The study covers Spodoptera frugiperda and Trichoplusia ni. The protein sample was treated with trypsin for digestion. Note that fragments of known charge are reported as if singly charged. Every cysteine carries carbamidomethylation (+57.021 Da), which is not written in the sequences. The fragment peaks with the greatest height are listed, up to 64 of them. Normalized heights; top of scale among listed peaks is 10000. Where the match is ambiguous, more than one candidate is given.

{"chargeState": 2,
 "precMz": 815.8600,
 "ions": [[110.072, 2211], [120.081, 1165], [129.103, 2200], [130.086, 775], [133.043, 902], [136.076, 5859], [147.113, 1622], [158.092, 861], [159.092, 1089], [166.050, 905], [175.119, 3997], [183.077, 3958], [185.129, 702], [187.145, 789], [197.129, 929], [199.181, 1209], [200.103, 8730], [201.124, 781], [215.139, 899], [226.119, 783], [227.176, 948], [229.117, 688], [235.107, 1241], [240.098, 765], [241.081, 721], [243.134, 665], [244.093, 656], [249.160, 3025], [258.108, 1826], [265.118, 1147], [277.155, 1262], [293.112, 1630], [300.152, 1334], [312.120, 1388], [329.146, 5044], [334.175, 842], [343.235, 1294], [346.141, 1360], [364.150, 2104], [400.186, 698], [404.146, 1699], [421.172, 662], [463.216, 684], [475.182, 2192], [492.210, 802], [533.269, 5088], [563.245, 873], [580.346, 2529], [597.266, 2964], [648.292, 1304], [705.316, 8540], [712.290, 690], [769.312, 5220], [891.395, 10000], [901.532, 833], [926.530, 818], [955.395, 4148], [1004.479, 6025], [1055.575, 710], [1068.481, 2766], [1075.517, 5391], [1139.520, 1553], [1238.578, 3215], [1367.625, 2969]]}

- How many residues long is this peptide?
  It has 14 residues.

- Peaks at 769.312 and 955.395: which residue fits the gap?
  The spacing comes out at 186.083. That corresponds to tryptophan (W), residue mass 186.079.

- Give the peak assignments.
  m/z 891.395: y8-CH4SO
m/z 200.103: b2
m/z 705.316: y7-CH4SO
m/z 1004.479: y9-CH4SO
m/z 136.076: Imm-Y
m/z 1075.517: y10-CH4SO
m/z 769.312: y7
m/z 533.269: y5-CH4SO
m/z 329.146: b3
m/z 955.395: y8
m/z 175.119: y1
m/z 183.077: b2-NH3
m/z 1238.578: y11-CH4SO
m/z 1367.625: y12-CH4SO
m/z 597.266: y5
m/z 1068.481: y9
m/z 475.182: b4-NH3
m/z 364.150: int. EYA
m/z 1139.520: y10
m/z 312.120: b3-NH3
m/z 346.141: int. EYA-H2O
m/z 648.292: y6-CH4SO
m/z 159.092: Imm-W
m/z 563.245: b5
m/z 158.092: y1-NH3
m/z 492.210: b4
m/z 712.290: y6
m/z 421.172: int. QEY

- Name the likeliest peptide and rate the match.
  AQEYALWGDSSTM[Oxidation]R
ID confidence: almost certain